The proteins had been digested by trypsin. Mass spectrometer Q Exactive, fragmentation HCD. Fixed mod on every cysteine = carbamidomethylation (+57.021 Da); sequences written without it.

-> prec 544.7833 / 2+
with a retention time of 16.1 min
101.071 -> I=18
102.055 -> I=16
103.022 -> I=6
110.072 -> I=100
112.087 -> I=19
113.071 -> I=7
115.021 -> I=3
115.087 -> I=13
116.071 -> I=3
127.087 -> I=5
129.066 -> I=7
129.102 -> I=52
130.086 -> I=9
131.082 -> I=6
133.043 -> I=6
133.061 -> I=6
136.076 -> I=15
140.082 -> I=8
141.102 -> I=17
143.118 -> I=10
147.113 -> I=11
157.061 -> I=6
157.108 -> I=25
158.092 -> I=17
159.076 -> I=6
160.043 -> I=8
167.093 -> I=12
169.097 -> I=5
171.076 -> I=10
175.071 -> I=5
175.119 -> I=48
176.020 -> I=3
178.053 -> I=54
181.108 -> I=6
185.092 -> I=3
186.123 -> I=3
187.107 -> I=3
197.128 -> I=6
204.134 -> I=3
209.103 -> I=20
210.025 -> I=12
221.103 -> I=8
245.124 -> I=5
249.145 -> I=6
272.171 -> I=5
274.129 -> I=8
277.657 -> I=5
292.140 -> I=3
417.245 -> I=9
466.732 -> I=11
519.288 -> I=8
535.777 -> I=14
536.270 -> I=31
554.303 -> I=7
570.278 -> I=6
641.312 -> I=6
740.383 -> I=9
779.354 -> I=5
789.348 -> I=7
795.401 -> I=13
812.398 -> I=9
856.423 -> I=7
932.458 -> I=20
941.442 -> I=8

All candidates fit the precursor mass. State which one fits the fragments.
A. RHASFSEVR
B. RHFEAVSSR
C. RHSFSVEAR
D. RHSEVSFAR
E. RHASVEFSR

Candidate B: RHFEAVSSR.

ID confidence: 0.99
Labelled peaks:
* 102.055 = immonium E
* 110.072 = immonium H
* 112.087 = immonium R-17
* 157.108 = y1-18
* 158.092 = y1-17
* 175.119 = y1
* 245.124 = y2-17
* 466.732 = y8^2
* 519.288 = y5
* 535.777 = precursor-18^2
* 536.270 = precursor-17^2
* 570.278 = b4
* 641.312 = b5
* 740.383 = b6
* 795.401 = y7
* 932.458 = y8